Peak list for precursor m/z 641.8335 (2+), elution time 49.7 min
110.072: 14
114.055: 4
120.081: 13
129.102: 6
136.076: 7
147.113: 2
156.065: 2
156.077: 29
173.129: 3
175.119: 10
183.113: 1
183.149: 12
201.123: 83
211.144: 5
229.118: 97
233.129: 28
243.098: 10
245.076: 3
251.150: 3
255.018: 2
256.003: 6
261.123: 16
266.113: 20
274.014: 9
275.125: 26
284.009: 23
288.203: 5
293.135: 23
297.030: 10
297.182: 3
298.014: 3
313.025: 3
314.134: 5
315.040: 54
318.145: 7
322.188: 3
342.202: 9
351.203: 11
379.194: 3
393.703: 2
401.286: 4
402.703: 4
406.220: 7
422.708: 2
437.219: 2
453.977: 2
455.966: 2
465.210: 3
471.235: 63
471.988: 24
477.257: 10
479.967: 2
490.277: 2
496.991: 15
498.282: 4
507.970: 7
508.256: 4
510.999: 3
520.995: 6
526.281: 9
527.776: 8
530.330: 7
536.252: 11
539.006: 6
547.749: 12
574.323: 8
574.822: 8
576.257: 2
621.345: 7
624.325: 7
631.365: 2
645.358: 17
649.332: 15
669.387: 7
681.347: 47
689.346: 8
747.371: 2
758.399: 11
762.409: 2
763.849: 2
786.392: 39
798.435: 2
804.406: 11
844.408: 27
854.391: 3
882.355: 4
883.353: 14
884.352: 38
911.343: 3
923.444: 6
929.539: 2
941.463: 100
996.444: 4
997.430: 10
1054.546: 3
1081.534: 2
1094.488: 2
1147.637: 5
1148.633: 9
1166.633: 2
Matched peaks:
y1	156.077
y2	293.135
y3	406.220
y4	477.257
y5	624.325
y6	681.347
y7	844.408
y7^2	422.708
y8	941.463
y8^2	471.235
y9	1054.546
y9^2	527.776
b2	229.118
b3	342.202
y2-H2O	275.125
a2	201.123
internal LP-CO	183.149
internal LP	211.144
internal PY-CO	233.129
internal IH	251.150
internal PY	261.123
internal PYG	318.145
internal AIH	322.188
internal PYGF	465.210
internal PYGFA	536.252
internal PYGFAI	649.332
immonium H	110.072
immonium F	120.081
immonium Y	136.076
Leading candidate: DLLPYGFAIHH
Reliability: confident
Chemical formula: C62H87N15O15; Precursor mass error: +1.4 ppm; Explained intensity: 55%; Protein: U5 small nuclear ribonucleoprotein 200 kDa helicase (SNRNP200, O75643); Residues: 776-786; Stretches of unproven order: D1-L2

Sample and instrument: organism=Homo sapiens. Fragmentation was done with HCD.